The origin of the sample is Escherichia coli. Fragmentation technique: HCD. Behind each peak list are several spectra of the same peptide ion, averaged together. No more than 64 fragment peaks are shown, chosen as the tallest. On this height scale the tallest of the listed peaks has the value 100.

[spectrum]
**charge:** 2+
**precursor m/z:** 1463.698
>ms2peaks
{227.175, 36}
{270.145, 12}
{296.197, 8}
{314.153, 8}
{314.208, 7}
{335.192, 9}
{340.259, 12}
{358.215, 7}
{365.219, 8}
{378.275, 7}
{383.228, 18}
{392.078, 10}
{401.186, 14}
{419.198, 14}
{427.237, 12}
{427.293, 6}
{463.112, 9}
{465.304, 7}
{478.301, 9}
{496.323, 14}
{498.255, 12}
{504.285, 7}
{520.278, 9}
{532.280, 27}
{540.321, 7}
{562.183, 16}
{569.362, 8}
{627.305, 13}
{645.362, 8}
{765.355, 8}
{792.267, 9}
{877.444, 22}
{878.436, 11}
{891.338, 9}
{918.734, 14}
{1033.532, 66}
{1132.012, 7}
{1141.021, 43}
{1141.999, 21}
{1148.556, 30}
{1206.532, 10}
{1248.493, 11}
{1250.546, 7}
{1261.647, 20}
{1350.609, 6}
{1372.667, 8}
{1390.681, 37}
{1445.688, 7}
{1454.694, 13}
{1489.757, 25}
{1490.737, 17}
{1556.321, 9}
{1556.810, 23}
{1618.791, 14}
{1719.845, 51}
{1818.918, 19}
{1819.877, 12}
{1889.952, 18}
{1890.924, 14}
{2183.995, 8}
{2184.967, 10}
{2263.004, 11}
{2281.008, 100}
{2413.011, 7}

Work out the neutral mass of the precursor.
A neutral mass of 2925.381 Da follows from (m/z − 1.00728) × 2.

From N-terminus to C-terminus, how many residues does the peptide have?
It contains 26 residues.

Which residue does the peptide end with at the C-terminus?
K, lysine.

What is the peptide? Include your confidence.
ILLSSM[+15.9949]PGC[+119.0041]AVTEVEIDGVLHEYSTK (very likely, 85%) / ILLSSMP[+15.9949]GC[+119.0041]AVTEVEIDGVLHEYSTK (long shot, 15%)
Positional isomers that this scan does not fully resolve.

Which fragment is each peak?
335.192  y3
498.255  y4
627.305  y5
877.444  y7
1033.532  y9
1148.556  y10
1261.647  y11
1390.681  y12
1489.757  y13
1618.791  y14
1719.845  y15
1818.918  y16
1889.952  y17
1250.546  y22 2+
1350.609  y24 2+
227.175  b2
340.259  b3
427.293  b4
1372.667  y12-H2O
1454.694  prec-H2O 2+
296.197  internal-LLS-H2O
314.208  internal-LLS
878.436  y7 iso1
1490.737  y13 iso1

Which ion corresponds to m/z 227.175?
The ion observed at m/z 227.175 is b2. It represents the first 2 residues (IL), charge 1+.

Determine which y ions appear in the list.
y3, y4, y5, y7, y9, y10, y11, y12, y13, y14, y15, y16, y17, y22 and y24.

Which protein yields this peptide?
DNA-directed RNA polymerase subunit alpha (rpoA, P0A7Z4), residues 46 to 71.

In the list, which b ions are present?
b2, b3 and b4.